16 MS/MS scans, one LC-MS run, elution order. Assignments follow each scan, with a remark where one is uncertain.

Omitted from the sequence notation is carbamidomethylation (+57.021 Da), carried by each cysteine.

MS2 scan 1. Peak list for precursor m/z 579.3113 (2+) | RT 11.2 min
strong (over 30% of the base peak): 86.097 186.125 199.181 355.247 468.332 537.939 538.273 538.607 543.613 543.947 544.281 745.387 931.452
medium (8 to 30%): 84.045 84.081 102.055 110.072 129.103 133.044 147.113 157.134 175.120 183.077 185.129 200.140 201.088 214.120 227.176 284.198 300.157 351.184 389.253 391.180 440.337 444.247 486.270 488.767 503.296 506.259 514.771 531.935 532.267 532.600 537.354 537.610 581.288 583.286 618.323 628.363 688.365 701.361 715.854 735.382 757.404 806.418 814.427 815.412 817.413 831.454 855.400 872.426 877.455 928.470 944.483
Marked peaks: 84.05 -> E-H2O immonium | 84.08 -> K-NH3 immonium | 86.10 -> L/I immonium | 102.06 -> E immonium | 129.10 -> y(1)-H2O | 147.11 -> y(1) | 199.18 -> a(2) | 227.18 -> b(2) | 817.41 -> y(7) | 931.45 -> y(8)
Hits:
#1 IINNQEVAEK - 90%

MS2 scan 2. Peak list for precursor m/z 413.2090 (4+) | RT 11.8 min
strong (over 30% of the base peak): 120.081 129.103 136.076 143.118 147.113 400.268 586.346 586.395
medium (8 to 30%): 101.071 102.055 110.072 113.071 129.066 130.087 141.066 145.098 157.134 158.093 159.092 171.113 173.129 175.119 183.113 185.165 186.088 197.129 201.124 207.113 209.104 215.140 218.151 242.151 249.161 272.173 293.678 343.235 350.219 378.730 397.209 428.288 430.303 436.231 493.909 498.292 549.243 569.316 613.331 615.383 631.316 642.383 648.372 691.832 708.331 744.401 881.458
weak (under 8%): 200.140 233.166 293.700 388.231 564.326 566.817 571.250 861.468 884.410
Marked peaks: 101.07 -> Q immonium | 110.07 -> H immonium | 136.08 -> Y immonium | 143.12 -> a(2) | 158.09 -> y(1)-NH3 | 171.11 -> b(2) | 175.12 -> y(1) | 388.23 -> y(3) | 493.91 -> y(12) 3+ | 631.32 -> y(5) | 691.83 -> y(11) 2+ | 744.40 -> y(6) | 881.46 -> y(7)
Hits:
#1 VAPNSHYHIQDVNR - 99%

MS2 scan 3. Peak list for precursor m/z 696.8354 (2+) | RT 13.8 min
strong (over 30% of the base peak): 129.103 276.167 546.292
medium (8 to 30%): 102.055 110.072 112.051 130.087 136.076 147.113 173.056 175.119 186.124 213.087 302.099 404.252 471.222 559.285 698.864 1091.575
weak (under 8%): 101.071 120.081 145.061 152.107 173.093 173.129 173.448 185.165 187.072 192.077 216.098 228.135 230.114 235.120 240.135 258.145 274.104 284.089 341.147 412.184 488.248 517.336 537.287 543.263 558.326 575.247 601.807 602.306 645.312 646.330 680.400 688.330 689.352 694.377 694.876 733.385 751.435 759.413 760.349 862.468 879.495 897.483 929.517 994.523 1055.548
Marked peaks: 101.07 -> Q immonium | 102.06 -> E immonium | 129.10 -> y(1)-H2O | 130.09 -> y(1)-NH3 | 136.08 -> Y immonium | 145.06 -> a(2) | 147.11 -> y(1) | 173.06 -> b(2) | 258.15 -> y(2)-H2O | 274.10 -> a(3) | 284.09 -> b(3)-H2O | 302.10 -> b(3) | 341.15 -> int(PDQ) | 404.25 -> y(3) | 412.18 -> int(PDQA) | 517.34 -> y(4) | 537.29 -> y(9)-H2O 2+ | 546.29 -> y(9) 2+ | 575.25 -> int(PDQAY) | 601.81 -> y(10)-H2O 2+ | 602.31 -> y(10)-NH3 2+ | 680.40 -> y(5) | 688.33 -> prec-NH3 2+ | 751.44 -> y(6) | 862.47 -> y(7)-NH3 | 879.50 -> y(7) | 994.52 -> y(8) | 1091.58 -> y(9)
Hits:
#1 DGEPDQAYIKEK - 99%

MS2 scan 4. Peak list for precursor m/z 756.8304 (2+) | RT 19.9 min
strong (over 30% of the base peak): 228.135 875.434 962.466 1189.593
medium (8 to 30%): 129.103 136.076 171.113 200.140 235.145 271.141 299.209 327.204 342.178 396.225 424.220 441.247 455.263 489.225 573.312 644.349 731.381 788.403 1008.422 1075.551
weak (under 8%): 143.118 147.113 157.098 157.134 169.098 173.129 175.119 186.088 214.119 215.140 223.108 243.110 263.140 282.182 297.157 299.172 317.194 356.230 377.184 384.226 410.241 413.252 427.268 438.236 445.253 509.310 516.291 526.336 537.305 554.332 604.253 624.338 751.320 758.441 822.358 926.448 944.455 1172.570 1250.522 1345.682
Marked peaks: 136.08 -> Y immonium | 175.12 -> y(1) | 235.15 -> a(2) | 263.14 -> b(2) | 377.18 -> b(3) | 489.23 -> y(4) | 604.25 -> y(5) | 751.32 -> y(6) | 822.36 -> y(7) | 1008.42 -> y(9) | 1250.52 -> y(11)
Hits:
#1 YVNQGEAFDGPCR - 90%

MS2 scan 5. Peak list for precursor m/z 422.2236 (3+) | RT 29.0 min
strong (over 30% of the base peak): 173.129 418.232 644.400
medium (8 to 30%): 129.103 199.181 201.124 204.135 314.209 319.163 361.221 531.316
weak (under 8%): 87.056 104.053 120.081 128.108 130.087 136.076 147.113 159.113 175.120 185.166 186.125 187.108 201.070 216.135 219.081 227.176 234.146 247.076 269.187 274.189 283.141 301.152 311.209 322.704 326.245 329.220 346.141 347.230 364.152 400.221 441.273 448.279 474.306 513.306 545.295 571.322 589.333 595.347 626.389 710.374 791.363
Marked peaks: 104.05 -> M immonium | 175.12 -> y(1) | 216.14 -> b(2) | 274.19 -> y(2) | 311.21 -> b(3)-H2O | 329.22 -> b(3) | 361.22 -> y(3) | 474.31 -> y(4) | 545.30 -> b(5) | 571.32 -> y(5)-H2O | 589.33 -> y(5) | 791.36 -> b(7)
Hits:
#1 SKLTDMDLSVR - 90%

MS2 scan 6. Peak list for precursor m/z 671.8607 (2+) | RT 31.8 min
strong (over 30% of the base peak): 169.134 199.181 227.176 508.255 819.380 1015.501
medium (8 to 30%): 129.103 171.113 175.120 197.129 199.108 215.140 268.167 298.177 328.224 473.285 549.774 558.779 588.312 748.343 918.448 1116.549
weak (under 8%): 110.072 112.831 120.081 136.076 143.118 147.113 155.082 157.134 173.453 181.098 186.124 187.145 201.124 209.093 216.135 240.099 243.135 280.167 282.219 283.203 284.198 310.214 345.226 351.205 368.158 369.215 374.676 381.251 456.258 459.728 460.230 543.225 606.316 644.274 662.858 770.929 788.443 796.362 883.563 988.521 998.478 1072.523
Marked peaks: 143.12 -> int(VA-CO) | 169.13 -> int(PV-CO) | 171.11 -> int(VA) | 175.12 -> y(1) | 181.10 -> int(TP-H2O) | 187.15 -> int(IT-CO) | 197.13 -> int(PV) | 199.11 -> int(TP) | 199.18 -> a(2) | 215.14 -> int(IT) | 227.18 -> b(2) | 268.17 -> int(PVA) | 280.17 -> int(TPV-H2O) | 298.18 -> int(TPV) | 310.21 -> b(3)-H2O | 328.22 -> b(3) | 345.23 -> y(3) | 369.22 -> int(TPVA) | 374.68 -> y(6) 2+ | 456.26 -> y(4)-NH3 | 459.73 -> y(8) 2+ | 460.23 -> y(8) 2+ isotope | 473.29 -> y(4) | 508.26 -> y(9) 2+ | 543.23 -> int(PVACD) | 549.77 -> y(10)-H2O 2+ | 558.78 -> y(10) 2+ | 588.31 -> y(5) | 606.32 -> y(11)-H2O 2+ | 662.86 -> prec-H2O 2+ | 748.34 -> y(6) | 819.38 -> y(7) | 918.45 -> y(8) | 1015.50 -> y(9) | 1116.55 -> y(10)
Hits:
#1 LITPVACDQGLR - 99%

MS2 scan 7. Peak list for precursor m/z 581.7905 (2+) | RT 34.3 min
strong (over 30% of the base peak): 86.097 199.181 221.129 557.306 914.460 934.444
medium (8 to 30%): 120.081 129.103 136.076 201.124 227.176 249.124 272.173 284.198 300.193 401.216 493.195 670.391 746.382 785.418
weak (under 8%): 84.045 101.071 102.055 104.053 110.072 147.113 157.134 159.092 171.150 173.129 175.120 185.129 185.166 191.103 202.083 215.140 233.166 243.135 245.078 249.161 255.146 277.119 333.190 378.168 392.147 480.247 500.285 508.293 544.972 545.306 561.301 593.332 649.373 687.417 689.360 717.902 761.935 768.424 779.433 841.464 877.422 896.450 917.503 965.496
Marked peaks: 84.05 -> E-H2O immonium | 86.10 -> L/I immonium | 102.06 -> E immonium | 120.08 -> F immonium | 175.12 -> y(1) | 221.13 -> a(2) | 245.08 -> int(ED) | 249.12 -> b(2) | 255.15 -> y(2)-NH3 | 272.17 -> y(2) | 277.12 -> int(FE) | 378.17 -> b(3) | 392.15 -> int(FED) | 401.22 -> y(3) | 493.20 -> b(4) | 500.29 -> y(4) | 557.31 -> y(5) | 670.39 -> y(6) | 785.42 -> y(7) | 896.45 -> y(8)-H2O | 914.46 -> y(8)
Hits:
#1 TFEDLGVEPR - 99%

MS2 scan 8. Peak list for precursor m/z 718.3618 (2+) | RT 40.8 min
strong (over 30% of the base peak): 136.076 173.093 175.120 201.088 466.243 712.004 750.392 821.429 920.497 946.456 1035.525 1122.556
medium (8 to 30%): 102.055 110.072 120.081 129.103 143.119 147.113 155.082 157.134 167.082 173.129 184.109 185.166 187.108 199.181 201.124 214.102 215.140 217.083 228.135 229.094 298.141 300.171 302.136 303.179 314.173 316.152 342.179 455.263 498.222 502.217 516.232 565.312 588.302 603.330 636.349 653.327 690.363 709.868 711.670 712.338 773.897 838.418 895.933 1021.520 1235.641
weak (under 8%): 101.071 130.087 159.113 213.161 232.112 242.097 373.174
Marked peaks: 101.07 -> Q immonium | 102.06 -> E immonium | 136.08 -> Y immonium | 173.09 -> a(2) | 173.13 -> int(IS-CO) | 175.12 -> y(1) | 201.09 -> b(2) | 201.12 -> int(IS) | 298.14 -> int(ISD-H2O) | 302.14 -> int(SDV) | 303.18 -> y(2) | 314.17 -> b(3) | 316.15 -> int(ISD) | 373.17 -> int(SDVA) | 466.24 -> y(3) | 498.22 -> b(5)-H2O | 516.23 -> b(5) | 565.31 -> y(4) | 636.35 -> y(5) | 750.39 -> y(6) | 821.43 -> y(7) | 920.50 -> y(8) | 1035.53 -> y(9) | 1122.56 -> y(10) | 1235.64 -> y(11)
Hits:
#1 AEISDVANAVYQR - 99%

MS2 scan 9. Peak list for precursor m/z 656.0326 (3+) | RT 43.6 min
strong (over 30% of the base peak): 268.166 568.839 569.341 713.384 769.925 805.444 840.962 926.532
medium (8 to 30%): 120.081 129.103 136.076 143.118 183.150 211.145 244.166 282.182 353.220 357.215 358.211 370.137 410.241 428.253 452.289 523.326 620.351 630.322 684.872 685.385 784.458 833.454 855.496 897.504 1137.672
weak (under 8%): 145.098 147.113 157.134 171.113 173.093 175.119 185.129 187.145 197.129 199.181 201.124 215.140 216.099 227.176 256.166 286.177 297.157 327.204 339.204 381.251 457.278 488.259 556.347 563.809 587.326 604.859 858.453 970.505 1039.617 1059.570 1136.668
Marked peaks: 143.12 -> int(LG-CO) | 145.10 -> a(2) | 157.13 -> int(IA-CO) | 171.11 -> int(LG) | 173.09 -> b(2) | 175.12 -> y(1) | 185.13 -> int(IA) | 187.15 -> int(TI-CO) | 197.13 -> int(TI-H2O) | 215.14 -> int(TI) | 256.17 -> int(IAA) | 268.17 -> b(3)-H2O | 286.18 -> b(3) | 297.16 -> int(PAQ) | 339.20 -> b(4)-H2O | 357.22 -> b(4) | 410.24 -> b(5)-H2O | 428.25 -> b(5) | 488.26 -> y(4) | 523.33 -> b(6)-H2O | 563.81 -> y(10) 2+ | 587.33 -> y(5) | 620.35 -> y(11) 2+ | 684.87 -> y(12) 2+ | 713.38 -> y(13) 2+ | 769.93 -> y(14) 2+ | 805.44 -> y(15) 2+ | 840.96 -> y(16) 2+ | 897.50 -> y(17) 2+ | 970.51 -> y(9)
Hits:
#1 ATIAALGELRSPAQVAQNR - 99%

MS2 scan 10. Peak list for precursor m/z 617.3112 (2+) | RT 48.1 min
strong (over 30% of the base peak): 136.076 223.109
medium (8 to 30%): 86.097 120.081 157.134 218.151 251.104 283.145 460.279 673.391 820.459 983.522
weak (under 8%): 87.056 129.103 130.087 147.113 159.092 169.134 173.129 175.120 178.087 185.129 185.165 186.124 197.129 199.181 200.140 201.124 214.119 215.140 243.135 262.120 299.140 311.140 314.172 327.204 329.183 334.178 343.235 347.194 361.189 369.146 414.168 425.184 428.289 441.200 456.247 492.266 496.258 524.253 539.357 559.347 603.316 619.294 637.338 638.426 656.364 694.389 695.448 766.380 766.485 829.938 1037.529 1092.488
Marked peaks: 86.10 -> L/I immonium | 87.06 -> N immonium | 120.08 -> F immonium | 129.10 -> y(1)-H2O | 130.09 -> y(1)-NH3 | 136.08 -> Y immonium | 147.11 -> y(1) | 186.12 -> int(NV-CO) | 200.14 -> y(2)-H2O | 201.12 -> y(2)-NH3 | 214.12 -> int(NV) | 215.14 -> int(IE-CO) | 218.15 -> y(2) | 223.11 -> a(2) | 243.14 -> int(IE) | 251.10 -> b(2) | 262.12 -> int(FN) | 283.15 -> int(YF-CO) | 311.14 -> int(YF) | 314.17 -> int(IEA) | 327.20 -> int(NVI) | 329.18 -> y(3)-H2O | 347.19 -> y(3) | 361.19 -> int(FNV) | 414.17 -> b(3) | 425.18 -> int(YFN) | 456.25 -> int(NVIE) | 460.28 -> y(4) | 492.27 -> y(8) 2+ | 524.25 -> int(YFNV) | 559.35 -> y(5) | 656.36 -> y(6)-NH3 | 673.39 -> y(6) | 820.46 -> y(7) | 983.52 -> y(8)
Hits:
#1 SYYFNVIEAK - 99%
Probably co-isolated: IGYMAGPLPIAK [z=2] - 334.18 -> b(3) | 428.29 -> y(4) | 638.43 -> y(6) | 695.45 -> y(7) | 766.49 -> y(8)

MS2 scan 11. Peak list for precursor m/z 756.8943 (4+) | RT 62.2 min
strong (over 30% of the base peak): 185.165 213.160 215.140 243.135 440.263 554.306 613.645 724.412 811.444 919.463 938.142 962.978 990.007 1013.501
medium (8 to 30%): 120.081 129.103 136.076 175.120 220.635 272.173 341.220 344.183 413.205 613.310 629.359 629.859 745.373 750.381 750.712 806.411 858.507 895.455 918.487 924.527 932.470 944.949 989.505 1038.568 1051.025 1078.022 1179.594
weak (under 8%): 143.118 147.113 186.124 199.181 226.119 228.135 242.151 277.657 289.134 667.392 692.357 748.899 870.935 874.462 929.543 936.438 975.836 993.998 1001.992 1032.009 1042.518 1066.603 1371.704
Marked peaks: 120.08 -> F immonium | 175.12 -> y(1) | 185.17 -> a(2) | 213.16 -> b(2) | 220.64 -> y(4) 2+ | 228.14 -> int(NL) | 242.15 -> int(LQ) | 272.17 -> y(2) | 277.66 -> y(5) 2+ | 341.22 -> b(3) | 440.26 -> y(4) | 554.31 -> y(5) | 667.39 -> y(6) | 724.41 -> y(7) | 811.44 -> y(8) | 895.46 -> y(25) 3+ | 924.53 -> y(9) | 938.14 -> y(26) 3+ | 975.84 -> y(27) 3+ | 994.00 -> b(18) 2+ | 1038.57 -> y(10) | 1042.52 -> b(19)-NH3 2+ | 1051.03 -> b(19) 2+ | 1179.59 -> b(22) 2+ | 1371.70 -> y(13)
Hits:
#1 VLQGERPM[+15.9949]AADDKLLGEFNLSGINPAPR - 90%

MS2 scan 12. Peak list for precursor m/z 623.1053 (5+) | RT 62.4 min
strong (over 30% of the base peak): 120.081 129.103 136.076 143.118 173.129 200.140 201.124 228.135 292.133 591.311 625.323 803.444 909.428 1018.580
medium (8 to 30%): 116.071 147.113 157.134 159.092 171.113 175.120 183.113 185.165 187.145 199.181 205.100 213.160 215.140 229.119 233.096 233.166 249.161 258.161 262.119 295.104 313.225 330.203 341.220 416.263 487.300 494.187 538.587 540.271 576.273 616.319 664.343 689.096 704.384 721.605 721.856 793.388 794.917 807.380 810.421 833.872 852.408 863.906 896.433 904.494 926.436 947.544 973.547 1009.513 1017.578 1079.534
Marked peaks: 175.12 -> y(1) | 201.12 -> a(2) | 229.12 -> b(2) | 576.27 -> y(14) 3+ | 863.91 -> y(14) 2+
Hits:
#1 DLMTVESDRKPIPIEEVESEEELMHR - 60%

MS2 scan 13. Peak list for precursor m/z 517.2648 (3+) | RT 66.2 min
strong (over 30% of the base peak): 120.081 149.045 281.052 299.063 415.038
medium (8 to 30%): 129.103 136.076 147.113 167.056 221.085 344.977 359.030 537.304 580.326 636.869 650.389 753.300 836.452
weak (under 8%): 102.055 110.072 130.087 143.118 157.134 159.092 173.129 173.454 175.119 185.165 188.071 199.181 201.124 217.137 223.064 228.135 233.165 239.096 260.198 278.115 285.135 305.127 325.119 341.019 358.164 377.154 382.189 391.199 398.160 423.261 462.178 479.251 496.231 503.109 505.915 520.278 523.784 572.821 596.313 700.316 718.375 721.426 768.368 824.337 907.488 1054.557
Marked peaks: 110.07 -> H immonium | 120.08 -> F immonium | 129.10 -> y(1)-H2O | 130.09 -> y(1)-NH3 | 136.08 -> Y immonium | 147.11 -> y(1) | 260.20 -> y(2) | 382.19 -> int(PFH) | 391.20 -> int(LNY) | 423.26 -> y(3) | 479.25 -> y(12) 3+ | 496.23 -> b(4) | 520.28 -> y(4)-NH3 | 537.30 -> y(4) | 596.31 -> y(10) 2+ | 650.39 -> y(5) | 718.38 -> y(12) 2+ | 721.43 -> y(6) | 836.45 -> y(7) | 907.49 -> y(8) | 1054.56 -> y(9)
Hits:
#1 NPFHFADALNYIK - 99%

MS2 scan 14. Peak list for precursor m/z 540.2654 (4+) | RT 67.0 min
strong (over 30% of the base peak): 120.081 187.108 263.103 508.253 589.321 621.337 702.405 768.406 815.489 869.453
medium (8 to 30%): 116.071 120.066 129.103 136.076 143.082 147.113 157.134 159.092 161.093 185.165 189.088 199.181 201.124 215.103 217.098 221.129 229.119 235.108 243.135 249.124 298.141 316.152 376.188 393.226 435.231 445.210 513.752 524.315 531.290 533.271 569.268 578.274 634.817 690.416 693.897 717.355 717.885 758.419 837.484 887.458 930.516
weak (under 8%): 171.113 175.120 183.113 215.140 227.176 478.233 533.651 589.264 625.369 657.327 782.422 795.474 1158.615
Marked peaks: 120.08 -> F immonium | 129.10 -> y(1)-H2O | 147.11 -> y(1) | 161.09 -> a(2) | 189.09 -> b(2) | 478.23 -> y(8) 2+ | 513.75 -> y(9) 2+ | 569.27 -> y(10)-H2O 2+ | 578.27 -> y(10) 2+ | 634.82 -> y(11) 2+ | 657.33 -> y(17) 3+
Hits:
#1 STPTFDQLLEAGCHFGHLK - 90%

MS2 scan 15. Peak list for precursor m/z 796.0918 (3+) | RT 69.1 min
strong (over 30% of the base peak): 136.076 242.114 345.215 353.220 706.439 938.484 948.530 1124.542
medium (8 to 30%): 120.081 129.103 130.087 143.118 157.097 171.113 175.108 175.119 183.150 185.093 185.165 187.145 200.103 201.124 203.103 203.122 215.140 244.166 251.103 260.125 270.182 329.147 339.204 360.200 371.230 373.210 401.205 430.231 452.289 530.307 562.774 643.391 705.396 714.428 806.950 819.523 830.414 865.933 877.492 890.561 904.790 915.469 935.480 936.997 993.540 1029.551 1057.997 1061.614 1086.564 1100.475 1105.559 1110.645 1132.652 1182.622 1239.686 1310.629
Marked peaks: 120.08 -> F immonium | 129.10 -> y(1)-H2O | 130.09 -> y(1)-NH3 | 187.15 -> a(2) | 215.14 -> b(2) | 244.17 -> y(2) | 401.21 -> b(4) | 705.40 -> y(6) | 937.00 -> y(17) 2+ | 993.54 -> y(18) 2+ | 1086.56 -> y(20) 2+ | 1105.56 -> y(10)
Hits:
#1 LTDAIGDRVQLVGDDLFVTNPK - 90%
Probably co-isolated: TTGIVMDSGDGVTHTVPIYEGYALPHAILR [z=4] - 175.12 -> y(1) | 203.10 -> b(2) | 260.13 -> b(3) | 373.21 -> b(4) | 706.44 -> y(6) | 819.52 -> y(7) | 890.56 -> y(8) | 1110.65 -> y(10) | 1239.69 -> y(11)

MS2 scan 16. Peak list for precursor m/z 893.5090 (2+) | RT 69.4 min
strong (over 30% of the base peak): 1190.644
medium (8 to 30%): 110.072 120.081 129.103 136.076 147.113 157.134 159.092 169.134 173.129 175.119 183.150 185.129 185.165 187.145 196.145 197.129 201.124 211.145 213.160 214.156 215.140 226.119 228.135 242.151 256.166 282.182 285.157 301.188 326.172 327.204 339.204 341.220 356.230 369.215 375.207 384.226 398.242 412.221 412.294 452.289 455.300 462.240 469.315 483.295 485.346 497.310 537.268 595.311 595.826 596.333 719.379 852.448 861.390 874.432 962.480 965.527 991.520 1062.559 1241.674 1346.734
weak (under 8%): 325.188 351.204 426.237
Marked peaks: 129.10 -> y(1)-H2O | 136.08 -> Y immonium | 147.11 -> y(1) | 185.17 -> a(2) | 201.12 -> y(2)-NH3 | 213.16 -> b(2) | 228.14 -> int(AGV) | 242.15 -> int(IAG) | 256.17 -> int(VGV) | 285.16 -> int(AGVG) | 325.19 -> int(VPQ) | 339.20 -> int(PQL) | 341.22 -> b(4) | 426.24 -> int(PQLS) | 469.32 -> a(6) | 497.31 -> b(6) | 595.31 -> y(5) | 595.83 -> y(11) 2+ | 596.33 -> y(11) 2+ isotope | 852.45 -> y(8) | 965.53 -> y(9) | 1190.64 -> y(11) | 1346.73 -> y(13)
Hits:
#1 VIAGVGVPQLSAVYDVAK - 99%

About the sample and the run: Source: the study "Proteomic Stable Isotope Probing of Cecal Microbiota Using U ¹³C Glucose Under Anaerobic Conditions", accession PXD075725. Recorded for this sample: organism: mouse cecal microbiota; treatment: 100% U-13C glucose labelling; medium: deoxygenated M9 medium with 0.3 g/L sodium thioglycolate; setting: anaerobic incubation. Protein digestion was performed with trypsin. Spectra from Orbitrap Fusion Lumos, fragmentation method HCD.